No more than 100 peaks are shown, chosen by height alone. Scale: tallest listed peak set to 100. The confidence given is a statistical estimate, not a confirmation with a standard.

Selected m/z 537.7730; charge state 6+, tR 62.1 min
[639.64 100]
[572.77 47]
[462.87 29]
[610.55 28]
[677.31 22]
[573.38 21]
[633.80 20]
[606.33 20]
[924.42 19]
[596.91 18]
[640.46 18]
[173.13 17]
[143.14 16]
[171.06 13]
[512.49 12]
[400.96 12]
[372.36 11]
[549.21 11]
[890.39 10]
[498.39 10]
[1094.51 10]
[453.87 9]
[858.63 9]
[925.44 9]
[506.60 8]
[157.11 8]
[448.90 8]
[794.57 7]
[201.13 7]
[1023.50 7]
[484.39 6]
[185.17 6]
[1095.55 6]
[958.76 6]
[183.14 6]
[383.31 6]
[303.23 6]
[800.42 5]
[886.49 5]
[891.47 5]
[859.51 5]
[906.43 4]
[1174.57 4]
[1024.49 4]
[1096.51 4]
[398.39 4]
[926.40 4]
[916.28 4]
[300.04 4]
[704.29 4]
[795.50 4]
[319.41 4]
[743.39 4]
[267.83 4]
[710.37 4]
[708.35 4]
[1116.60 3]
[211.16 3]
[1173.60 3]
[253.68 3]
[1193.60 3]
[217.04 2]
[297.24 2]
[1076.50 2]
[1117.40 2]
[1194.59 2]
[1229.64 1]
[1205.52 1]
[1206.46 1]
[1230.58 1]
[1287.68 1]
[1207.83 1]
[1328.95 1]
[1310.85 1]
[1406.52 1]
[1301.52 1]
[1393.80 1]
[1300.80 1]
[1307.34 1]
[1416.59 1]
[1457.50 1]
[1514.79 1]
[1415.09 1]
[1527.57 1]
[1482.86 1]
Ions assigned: 303.23 [y2], 549.21 [y4], 606.33 [y5], 743.39 [y6], 372.36 [y6++], 800.42 [y7], 400.96 [y7++], 858.63 [y15++], 572.77 [y15+++], 610.55 [y16+++], 958.76 [y17++], 639.64 [y17+++], 677.31 [y18+++], 171.06 [b2], 704.29 [b6], 1094.51 [b10], 1193.60 [b11], 1076.50 [b10-H2O], 143.14 [a2], 1095.55 [b10 13C], 1194.59 [b11 13C]
Proposed sequence: VAPLWHSSSEVLSLADRTLETEGHGMDRK
Confidence: 0.99
Modifications: none
Error: +0.3 ppm
Backbone bonds with an ion: 12 of 28
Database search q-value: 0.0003
Source protein: Signal-induced proliferation-associated 1-like protein 1 (Sipa1l1, Q8C0T5)
Protein's organism: Mus musculus
Order not shown by the fragments: V1-A2, P3-H6, S7-E10, A15-E22, M26-D27, R28-K29

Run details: Material from Mus musculus was analysed. Sample conditions: strain: TX1072 female embryonic stem cell line or derived clone; material: embryonic stem cell nuclear extract; extract: anti-FLAG immunoprecipitation, on-bead digest. Proteins were subjected to digestion with trypsin. Fragmentation by HCD; spectra measured on Orbitrap Fusion. Expect fragment mass errors of up to 0.5 m/z.